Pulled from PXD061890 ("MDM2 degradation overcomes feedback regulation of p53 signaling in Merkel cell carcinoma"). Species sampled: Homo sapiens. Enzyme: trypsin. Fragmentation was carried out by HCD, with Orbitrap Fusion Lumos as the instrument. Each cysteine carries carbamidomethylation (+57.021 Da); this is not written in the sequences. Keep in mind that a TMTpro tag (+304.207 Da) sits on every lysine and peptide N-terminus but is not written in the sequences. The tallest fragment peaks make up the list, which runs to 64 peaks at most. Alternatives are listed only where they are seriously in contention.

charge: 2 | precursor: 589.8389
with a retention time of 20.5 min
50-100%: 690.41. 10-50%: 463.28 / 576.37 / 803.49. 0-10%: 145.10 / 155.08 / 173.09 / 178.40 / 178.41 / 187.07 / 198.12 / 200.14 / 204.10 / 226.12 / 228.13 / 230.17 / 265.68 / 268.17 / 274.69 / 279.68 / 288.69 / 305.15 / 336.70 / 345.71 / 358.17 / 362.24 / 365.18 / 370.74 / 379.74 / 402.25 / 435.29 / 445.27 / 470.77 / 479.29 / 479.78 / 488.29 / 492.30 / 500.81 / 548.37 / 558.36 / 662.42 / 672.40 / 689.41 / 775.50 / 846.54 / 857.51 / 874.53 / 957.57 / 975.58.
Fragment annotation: 204.10 is y2 +AN; 305.15 is y3 +T; 362.24 is b1 +G; 463.28 is b2 +T; 576.37 is b3 +I; 690.41 is b4 +N; 803.49 is b5 +L; 874.53 is b6 +A; 975.58 is b7 +T; 187.07 is y2-17; 358.17 is y4-18; 445.27 is b2-18; 558.36 is b3-18; 672.40 is b4-18; 857.51 is b6-17; 957.57 is b7-18; 435.29 is a2; 548.37 is a3; 662.42 is a4; 775.50 is a5; 846.54 is a6; 145.10 is int(AT-28); 155.08 is int(AT-18); 173.09 is int(AT); 200.14 is int(IN-28); 228.13 is int(IN)
Likeliest peptide: GTINLATAN
Assignment confidence: 0.99
PTMs: only the fixed ones; Molecular formula: C44[13C]7H88N12[15N]2O17; Explained intensity: 81%; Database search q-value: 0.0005; Measured neutral mass: 1177.663 Da; Residues whose order the peaks leave open: A8-N9